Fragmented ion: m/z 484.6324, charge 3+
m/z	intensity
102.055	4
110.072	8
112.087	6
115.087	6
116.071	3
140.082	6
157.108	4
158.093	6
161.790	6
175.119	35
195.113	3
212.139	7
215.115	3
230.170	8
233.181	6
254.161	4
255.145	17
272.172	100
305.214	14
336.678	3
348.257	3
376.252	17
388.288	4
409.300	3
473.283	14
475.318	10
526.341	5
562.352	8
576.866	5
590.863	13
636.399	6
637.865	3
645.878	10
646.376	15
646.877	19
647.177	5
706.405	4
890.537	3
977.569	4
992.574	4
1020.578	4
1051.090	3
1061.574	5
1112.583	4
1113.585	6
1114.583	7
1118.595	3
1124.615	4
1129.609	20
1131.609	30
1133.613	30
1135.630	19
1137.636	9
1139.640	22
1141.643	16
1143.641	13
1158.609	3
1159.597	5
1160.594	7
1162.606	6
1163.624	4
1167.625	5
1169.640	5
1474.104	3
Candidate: [TMTpro]-AVSGK[TMTpro]EPR, probability 0.99
Elemental formula: C51[13C]14H112N14[15N]4O18; Theoretical neutral mass: 1450.8753 Da; Precursor error: +0.0 ppm; Bonds covered: 6 of 7; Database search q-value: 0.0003; Protein match: 26S proteasome non-ATPase regulatory subunit 3 (PSMD3, O43242); Position in protein: 85-92; Organism: Homo sapiens; Precursor neutral mass: 1450.875 Da
Ion assignments: 272.172 is y2; 175.119 is y1; 255.145 is y2-NH3; 376.252 is b1; 305.214 is intact tag; 590.863 is b6(2+); 475.318 is b2; 562.352 is b3; 158.093 is y1-NH3; 112.087 is immonium R-NH3; 526.341 is b5(2+); 977.569 is y6; 706.405 is int SGK[TMTpro]E; 157.108 is y1-H2O; 102.055 is immonium E; 254.161 is y2-H2O; 348.257 is a1; 890.537 is y5

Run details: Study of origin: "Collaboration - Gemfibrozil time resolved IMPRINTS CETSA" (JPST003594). Sample organism: Homo sapiens. Recorded for this sample: strain: PC3; fraction: 12. The protease here was trypsin. Which instrument and fragmentation? Q Exactive and HCD.